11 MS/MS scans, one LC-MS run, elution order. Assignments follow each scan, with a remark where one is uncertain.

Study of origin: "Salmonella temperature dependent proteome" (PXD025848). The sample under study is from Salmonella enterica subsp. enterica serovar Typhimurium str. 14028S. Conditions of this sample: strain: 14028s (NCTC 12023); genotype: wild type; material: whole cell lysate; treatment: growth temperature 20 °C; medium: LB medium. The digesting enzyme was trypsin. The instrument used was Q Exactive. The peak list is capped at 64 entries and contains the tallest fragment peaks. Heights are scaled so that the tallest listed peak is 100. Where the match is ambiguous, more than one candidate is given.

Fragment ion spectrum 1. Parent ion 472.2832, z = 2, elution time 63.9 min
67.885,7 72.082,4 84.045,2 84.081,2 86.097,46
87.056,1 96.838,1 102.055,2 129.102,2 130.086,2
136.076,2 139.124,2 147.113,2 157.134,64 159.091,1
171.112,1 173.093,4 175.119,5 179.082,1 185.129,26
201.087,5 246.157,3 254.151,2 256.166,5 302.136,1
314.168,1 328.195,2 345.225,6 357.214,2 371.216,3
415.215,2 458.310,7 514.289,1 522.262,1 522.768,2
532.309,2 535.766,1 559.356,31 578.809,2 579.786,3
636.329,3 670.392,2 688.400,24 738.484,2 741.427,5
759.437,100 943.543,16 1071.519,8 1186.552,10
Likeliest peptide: AIAETLVAR (confidence 0.99)
Mods: none
Precursor error: +2.1 ppm
Precursor neutral mass: 942.552 Da
Ions assigned: imm(V) (72.082), imm(E-H2O) (84.045), imm(L/I) (86.097), imm(E) (102.055), a2 (157.134), internal VA (171.112), internal AE-CO (173.093), y1 (175.119), b2 (185.129), internal AE (201.087), y2 (246.157), b3 (256.166), internal AET (302.136), y3-NH3 (328.195), y3 (345.225), y7-H2O++ (371.216), y4 (458.310), y5 (559.356), y6-H2O (670.392), y6 (688.400), y7-H2O (741.427), y7 (759.437)

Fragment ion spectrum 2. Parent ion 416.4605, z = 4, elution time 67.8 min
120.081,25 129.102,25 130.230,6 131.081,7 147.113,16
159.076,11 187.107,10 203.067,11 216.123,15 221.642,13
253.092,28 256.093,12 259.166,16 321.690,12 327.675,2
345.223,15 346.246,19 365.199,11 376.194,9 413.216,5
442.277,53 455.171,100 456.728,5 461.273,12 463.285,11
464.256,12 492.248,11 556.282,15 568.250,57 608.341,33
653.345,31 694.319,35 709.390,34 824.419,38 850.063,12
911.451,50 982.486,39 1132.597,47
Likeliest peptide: AMHDIIASDTFDKAK (confidence 0.99)
Mods: none
Precursor error: +2.8 ppm
Precursor neutral mass: 1661.813 Da
Ions assigned: imm(F) (120.081), y1-H2O (129.102), internal AS-CO (131.081), y1 (147.113), internal AS (159.076), internal SD (203.067), internal HD (253.092), y3 (346.246), b4 (455.171), y4 (461.273), internal TFDK (492.248), b5 (568.250), y5 (608.341), y12-H2O++ (653.345), y6 (709.390), y7 (824.419), y8 (911.451), y9 (982.486)

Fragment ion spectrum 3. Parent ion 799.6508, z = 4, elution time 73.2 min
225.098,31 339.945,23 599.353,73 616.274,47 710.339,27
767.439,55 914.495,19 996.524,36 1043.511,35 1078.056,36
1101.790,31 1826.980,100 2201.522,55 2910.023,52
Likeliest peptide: SHLYDPTTQYYTGEYPKQKQPAPGVQAK (confidence 0.60)
Precursor neutral mass: 3194.574 Da
Ions assigned: b2 (225.098), y6 (599.353), b5 (616.274), y8 (767.439), y17 (1826.980)

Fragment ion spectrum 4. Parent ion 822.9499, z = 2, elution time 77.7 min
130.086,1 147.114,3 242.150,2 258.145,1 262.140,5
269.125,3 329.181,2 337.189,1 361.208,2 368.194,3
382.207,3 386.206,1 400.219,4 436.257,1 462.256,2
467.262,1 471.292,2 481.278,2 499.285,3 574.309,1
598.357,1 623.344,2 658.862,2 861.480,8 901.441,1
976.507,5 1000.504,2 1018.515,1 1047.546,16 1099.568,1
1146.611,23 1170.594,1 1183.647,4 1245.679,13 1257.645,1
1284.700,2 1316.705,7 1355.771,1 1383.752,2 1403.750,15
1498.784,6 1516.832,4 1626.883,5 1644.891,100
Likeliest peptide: GALSAVVADSRGVTVDK (confidence 0.99)
Mods: none
Precursor error: +0.6 ppm
From protein: Large ribosomal subunit protein uL10 (rplJ, P0A297)
Location: 21-37
Precursor neutral mass: 1643.885 Da
Ions assigned: y1-NH3 (130.086), y1 (147.114), b3 (242.150), internal SAV (258.145), y2 (262.140), b4 (329.181), y3 (361.208), b5-H2O (382.207), b5 (400.219), y4 (462.256), a6 (471.292), b6-H2O (481.278), b6 (499.285), b7 (598.357), y12++ (623.344), y13++ (658.862), y8 (861.480), y9 (976.507), y10 (1047.546), y11 (1146.611), b13 (1183.647), y12 (1245.679), b14 (1284.700), a15 (1355.771), b15 (1383.752), y14 (1403.750), b16 (1498.784), y15 (1516.832), precursor (1644.891)

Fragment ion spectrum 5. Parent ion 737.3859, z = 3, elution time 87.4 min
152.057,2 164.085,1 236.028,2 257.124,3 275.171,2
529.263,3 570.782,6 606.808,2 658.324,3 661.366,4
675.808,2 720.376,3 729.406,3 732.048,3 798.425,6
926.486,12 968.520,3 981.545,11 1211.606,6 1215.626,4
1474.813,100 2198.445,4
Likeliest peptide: RLVEYHQMTAPLIGYYQK (confidence 0.90)
Mods: none
Precursor error: +0.2 ppm
Precursor neutral mass: 2209.136 Da
Ions assigned: y2 (275.171), b8++ (529.263), b9-H2O++ (570.782), y5 (658.324), b5 (661.366), b12++ (720.376), b6 (798.425), b7 (926.486), y8 (981.545), b10-H2O (1211.606)

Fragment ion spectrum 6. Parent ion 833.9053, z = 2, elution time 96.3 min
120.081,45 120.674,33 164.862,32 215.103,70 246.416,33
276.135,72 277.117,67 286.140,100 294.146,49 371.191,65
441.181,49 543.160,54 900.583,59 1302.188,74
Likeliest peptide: VDAALADKEAELM(ox)QF (confidence 0.90)
Mods: oxidation on M13
Precursor error: +2.4 ppm
Precursor neutral mass: 1665.796 Da
Ions assigned: imm(F) (120.081), b2 (215.103), y2-H2O (276.135), y2-NH3 (277.117), b3 (286.140), y2 (294.146), internal DAAL (371.191), y3 (441.181)

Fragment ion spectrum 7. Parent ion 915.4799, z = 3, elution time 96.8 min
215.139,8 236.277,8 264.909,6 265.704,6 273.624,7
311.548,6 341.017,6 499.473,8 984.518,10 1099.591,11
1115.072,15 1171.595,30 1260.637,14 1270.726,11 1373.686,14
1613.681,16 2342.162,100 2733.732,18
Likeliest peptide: TLAEGQRVEFEITNGAKGPSAANVTAL (confidence 0.60)
Precursor neutral mass: 2743.418 Da
Ions assigned: b2 (215.139), b9 (984.518), y12 (1099.591), b23++ (1171.595), b11 (1260.637), b12 (1373.686), b23 (2342.162)

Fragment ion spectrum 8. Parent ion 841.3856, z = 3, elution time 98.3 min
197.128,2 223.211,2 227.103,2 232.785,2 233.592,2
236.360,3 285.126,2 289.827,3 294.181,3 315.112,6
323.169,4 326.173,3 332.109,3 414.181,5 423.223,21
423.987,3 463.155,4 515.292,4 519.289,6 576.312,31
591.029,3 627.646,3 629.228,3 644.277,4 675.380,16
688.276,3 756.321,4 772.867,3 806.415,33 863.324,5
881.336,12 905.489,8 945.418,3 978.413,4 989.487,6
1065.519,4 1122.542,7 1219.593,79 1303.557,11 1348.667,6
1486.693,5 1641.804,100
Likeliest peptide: MSDEPSYAPPVEPGC(cam)VMVGGTVSR (confidence 0.90)
Mods: carbamidomethylation on C15
Precursor error: +2.5 ppm
Precursor neutral mass: 2521.135 Da
Ions assigned: internal PV (197.128), internal EP (227.103), internal PPV (294.181), internal PGC(cam) (315.112), internal PVE (326.173), internal SDE (332.109), internal PGC(cam)V (414.181), internal PPVE (423.223), b4 (463.155), y5 (519.289), y6 (576.312), b6-H2O (629.228), y7 (675.380), y8 (806.415), b8-H2O (863.324), b8 (881.336), y9 (905.489), y10 (1065.519), y11 (1122.542), y12 (1219.593), b12 (1303.557), y16 (1641.804)

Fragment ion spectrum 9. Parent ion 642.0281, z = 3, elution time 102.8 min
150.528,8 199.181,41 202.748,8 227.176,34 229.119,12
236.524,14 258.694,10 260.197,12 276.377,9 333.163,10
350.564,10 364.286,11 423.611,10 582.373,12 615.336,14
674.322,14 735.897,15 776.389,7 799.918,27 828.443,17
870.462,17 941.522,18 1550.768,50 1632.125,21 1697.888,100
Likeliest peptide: LLVEEEAAKLVNPEELK (confidence 0.90)
Mods: none
Precursor error: +3.1 ppm
Precursor neutral mass: 1923.062 Da
Ions assigned: a2 (199.181), b2 (227.176), internal VE (229.119), y2 (260.197), y5 (615.336), y14++ (799.918), y7 (828.443), y8 (941.522), y15 (1697.888)

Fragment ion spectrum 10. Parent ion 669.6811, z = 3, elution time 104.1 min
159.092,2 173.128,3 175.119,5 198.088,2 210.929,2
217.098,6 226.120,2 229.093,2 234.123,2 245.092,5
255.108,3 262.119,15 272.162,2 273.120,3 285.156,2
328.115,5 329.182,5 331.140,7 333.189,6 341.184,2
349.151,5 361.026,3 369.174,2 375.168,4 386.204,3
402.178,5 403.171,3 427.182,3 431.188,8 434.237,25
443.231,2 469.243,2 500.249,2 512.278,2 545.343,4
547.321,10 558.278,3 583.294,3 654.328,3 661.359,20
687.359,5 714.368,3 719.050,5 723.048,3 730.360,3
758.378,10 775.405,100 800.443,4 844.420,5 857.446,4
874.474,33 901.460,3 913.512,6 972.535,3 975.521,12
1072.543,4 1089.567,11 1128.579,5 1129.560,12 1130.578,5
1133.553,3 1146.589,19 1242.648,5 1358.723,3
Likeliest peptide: FNSAITNLGNTVNNLTSAR (confidence 0.99)
Mods: none
Precursor error: +1.7 ppm
Precursor neutral mass: 2006.021 Da
Ions assigned: y1 (175.119), internal NN (229.093), a2 (234.123), b2-NH3 (245.092), internal NSA-H2O (255.108), b2 (262.119), internal SAI (272.162), internal NSA (273.120), internal NLG (285.156), internal ITN (329.182), b3-H2O (331.140), y3 (333.189), b3 (349.151), internal NSAI (386.204), b4-H2O (402.178), y4 (434.237), y5 (547.321), y6 (661.359), y13++ (687.359), b7-H2O (730.360), y7-NH3 (758.378), y7 (775.405), b8-NH3 (844.420), y8-NH3 (857.446), y8 (874.474), y9 (975.521), y10-NH3 (1072.543), y10 (1089.567), y11-H2O (1128.579), y11-NH3 (1129.560), b11 (1133.553), y11 (1146.589), y12-NH3 (1242.648)

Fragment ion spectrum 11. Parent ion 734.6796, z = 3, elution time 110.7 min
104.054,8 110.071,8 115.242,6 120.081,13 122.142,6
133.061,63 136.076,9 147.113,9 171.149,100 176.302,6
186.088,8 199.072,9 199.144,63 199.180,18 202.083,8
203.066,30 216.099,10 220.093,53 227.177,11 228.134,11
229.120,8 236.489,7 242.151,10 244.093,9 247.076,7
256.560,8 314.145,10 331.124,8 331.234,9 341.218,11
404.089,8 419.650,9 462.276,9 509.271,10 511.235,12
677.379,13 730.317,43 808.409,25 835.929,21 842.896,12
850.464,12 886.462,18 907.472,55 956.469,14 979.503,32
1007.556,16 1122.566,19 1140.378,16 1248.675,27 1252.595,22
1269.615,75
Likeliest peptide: MDSYVDQLQSQGGSMIMLAK (confidence 0.90)
Mods: none
Precursor error: +0.1 ppm
Precursor neutral mass: 2201.017 Da
Ions assigned: imm(M) (104.054), imm(Y) (136.076), y1 (147.113), b2 (247.076), y3 (331.234), y4 (462.276), y10-H2O++ (509.271), y8 (850.464), y9 (907.472), y11 (1122.566)